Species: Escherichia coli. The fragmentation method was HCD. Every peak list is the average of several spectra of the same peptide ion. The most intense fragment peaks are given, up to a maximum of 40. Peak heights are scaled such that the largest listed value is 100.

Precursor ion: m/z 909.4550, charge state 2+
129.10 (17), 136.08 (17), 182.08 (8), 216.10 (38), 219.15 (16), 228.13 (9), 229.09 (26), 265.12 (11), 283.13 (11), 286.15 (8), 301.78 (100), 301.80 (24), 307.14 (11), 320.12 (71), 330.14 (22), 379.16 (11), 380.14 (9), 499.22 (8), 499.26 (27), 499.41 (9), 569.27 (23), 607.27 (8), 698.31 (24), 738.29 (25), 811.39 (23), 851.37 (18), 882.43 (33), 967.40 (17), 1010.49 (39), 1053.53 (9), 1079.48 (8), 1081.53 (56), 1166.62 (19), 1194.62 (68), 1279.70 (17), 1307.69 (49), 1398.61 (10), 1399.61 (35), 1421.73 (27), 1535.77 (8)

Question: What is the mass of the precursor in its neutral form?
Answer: A neutral mass of 1816.895 Da follows from (m/z − 1.00728) × 2.

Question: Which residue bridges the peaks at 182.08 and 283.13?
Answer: Delta = 101.05; match: threonine (T) (residue mass 101.05).

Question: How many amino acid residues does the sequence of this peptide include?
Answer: Residue count: 16.

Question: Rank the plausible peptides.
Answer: REPADEIAQALLNNTY
Reliability: 99%
Other possibilities: none

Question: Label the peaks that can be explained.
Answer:
y1 182.08
y2 283.13
b2 286.15
b5 569.27
b6 698.31
b7 811.39
b8 882.43
b9 1010.49
b10 1081.53
b11 1194.62
b12 1307.69
b13 1421.73
b14 1535.77
y2-H2O 265.12
y3-H2O 379.16
y3-NH3 380.14
y5-NH3 607.27
a10 1053.53
a11 1166.62
a12 1279.70
int(NT) 216.10
int(LN) 228.13
int(NN) 229.09
int(NNT) 330.14
imm Y 136.08

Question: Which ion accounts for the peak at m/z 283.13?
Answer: For m/z 283.13, the assignment is y2: the last 2 residues (TY), charge 1+.